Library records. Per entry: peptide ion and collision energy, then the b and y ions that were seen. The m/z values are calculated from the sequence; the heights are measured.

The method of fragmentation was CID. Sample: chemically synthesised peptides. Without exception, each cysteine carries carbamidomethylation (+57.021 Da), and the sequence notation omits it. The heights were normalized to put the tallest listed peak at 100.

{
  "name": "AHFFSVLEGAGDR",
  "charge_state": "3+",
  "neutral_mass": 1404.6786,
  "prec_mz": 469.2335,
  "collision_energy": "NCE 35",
  "ions": {"175.119": [4, "y1"], "209.606": [3, "y4^2+"], "238.117": [3, "y5^2+"], "252.124": [1, "b4^2+"], "290.146": [7, "y2"], "302.638": [19, "y6^2+"], "345.174": [2, "b6^2+"], "347.167": [57, "y3"], "356.172": [1, "b3"], "359.180": [30, "y7^2+"], "401.716": [54, "b7^2+"], "418.204": [20, "y4"], "452.230": [44, "y9^2+"], "475.226": [77, "y5"], "494.748": [22, "b9^2+"], "503.240": [1, "b4"], "525.764": [1, "y10^2+"], "530.267": [100, "b10^2+"], "558.777": [6, "b11^2+"], "590.272": [3, "b5"], "599.299": [1, "y11^2+"], "604.269": [36, "y6"], "616.291": [2, "b12^2+"], "667.828": [1, "y12^2+"], "689.341": [31, "b6"], "717.353": [4, "y7"], "802.425": [21, "b7"], "931.467": [2, "b8"], "988.489": [1, "b9"]}
}

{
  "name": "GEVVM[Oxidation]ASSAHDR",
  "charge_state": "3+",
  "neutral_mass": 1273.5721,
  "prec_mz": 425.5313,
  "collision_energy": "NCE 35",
  "ions": {"175.119": [1, "y1"], "187.071": [20, "b2"], "214.106": [1, "y3^2+"], "249.625": [1, "y4^2+"], "286.140": [10, "b3"], "290.146": [1, "y2"], "293.141": [4, "y5^2+"], "336.657": [3, "y6^2+"], "372.175": [4, "y7^2+"], "385.208": [3, "b4"], "445.693": [21, "y8^2+"], "493.224": [1, "b10^2+"], "495.227": [60, "y9^2+"], "498.242": [1, "y4"], "532.244": [1, "b5"], "544.761": [100, "y10^2+"], "550.737": [1, "b11^2+"], "585.274": [1, "y5"], "603.281": [1, "b6"], "672.306": [1, "y6"], "690.313": [1, "b7"], "743.343": [1, "y7"], "777.345": [1, "b8"], "848.382": [1, "b9"], "890.378": [1, "y8"]}
}

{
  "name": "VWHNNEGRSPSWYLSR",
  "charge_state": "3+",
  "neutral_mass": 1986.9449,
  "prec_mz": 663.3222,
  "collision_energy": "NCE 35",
  "ions": {"188.121": [1, "y3^2+"], "212.111": [1, "b3^2+"], "262.151": [1, "y2"], "269.132": [1, "b4^2+"], "286.155": [4, "b2"], "326.154": [1, "b5^2+"], "362.692": [1, "y5^2+"], "375.235": [1, "y3"], "406.208": [1, "y6^2+"], "419.186": [1, "b7^2+"], "423.214": [7, "b3"], "454.735": [2, "y7^2+"], "497.236": [3, "b8^2+"], "498.251": [2, "y8^2+"], "537.257": [3, "b4"], "538.298": [3, "y4"], "540.752": [5, "b9^2+"], "576.301": [2, "y9^2+"], "589.279": [2, "b10^2+"], "604.812": [29, "y10^2+"], "632.794": [2, "b11^2+"], "651.300": [14, "b5"], "724.378": [2, "y5"], "726.355": [15, "y12^2+"], "780.342": [7, "b6"], "783.376": [51, "y13^2+"], "807.366": [3, "b13^2+"], "811.410": [2, "y6"], "837.364": [1, "b7"], "851.906": [100, "y14^2+"], "863.908": [3, "b14^2+"], "907.424": [2, "b15^2+"], "908.462": [5, "y7"], "944.945": [3, "y15^2+"], "993.465": [1, "b8"], "995.495": [3, "y8"], "1080.497": [1, "b9"], "1177.550": [1, "b10"], "1208.617": [1, "y10"]}
}

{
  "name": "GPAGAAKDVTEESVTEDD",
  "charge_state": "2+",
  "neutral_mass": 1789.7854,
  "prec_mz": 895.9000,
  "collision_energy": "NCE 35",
  "ions": {"249.072": [1, "y2"], "283.140": [1, "b4"], "354.177": [3, "b5"], "378.114": [4, "y3"], "384.206": [1, "b9^2+"], "425.214": [5, "b6"], "479.162": [29, "y4"], "499.251": [1, "b11^2+"], "553.309": [6, "b7"], "563.772": [2, "b12^2+"], "578.230": [6, "y5"], "607.288": [5, "b13^2+"], "656.823": [6, "b14^2+"], "665.262": [14, "y6"], "668.336": [5, "b8"], "707.346": [12, "b15^2+"], "719.315": [1, "y13^2+"], "767.405": [33, "b9"], "771.868": [11, "b16^2+"], "783.344": [2, "y15^2+"], "794.305": [16, "y7"], "818.863": [1, "y16^2+"], "829.381": [54, "b17^2+"], "867.389": [2, "y17^2+"], "868.452": [23, "b10"], "923.348": [8, "y8"], "997.495": [36, "b11"], "1024.395": [16, "y9"], "1123.464": [2, "y10"], "1126.537": [49, "b12"], "1213.570": [19, "b13"], "1238.491": [2, "y11"], "1312.638": [100, "b14"], "1366.586": [4, "y12"], "1413.686": [16, "b15"], "1437.623": [5, "y13"], "1508.660": [1, "y14"], "1542.728": [1, "b16"], "1565.681": [2, "y15"], "1636.718": [1, "y16"]}
}

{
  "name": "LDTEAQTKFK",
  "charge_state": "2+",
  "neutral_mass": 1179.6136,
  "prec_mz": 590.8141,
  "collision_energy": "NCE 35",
  "ions": {"229.118": [6, "b2"], "294.181": [9, "y2"], "326.195": [1, "y5^2+"], "330.166": [4, "b3"], "361.713": [2, "y6^2+"], "422.276": [4, "y3"], "426.235": [2, "y7^2+"], "444.227": [1, "b8^2+"], "459.209": [5, "b4"], "476.759": [100, "y8^2+"], "523.324": [12, "y4"], "530.246": [3, "b5"], "534.272": [29, "y9^2+"], "651.382": [12, "y5"], "658.304": [3, "b6"], "722.420": [37, "y6"], "759.352": [3, "b7"], "851.462": [14, "y7"], "887.447": [3, "b8"], "952.510": [18, "y8"], "1034.515": [10, "b9"], "1067.537": [3, "y9"]}
}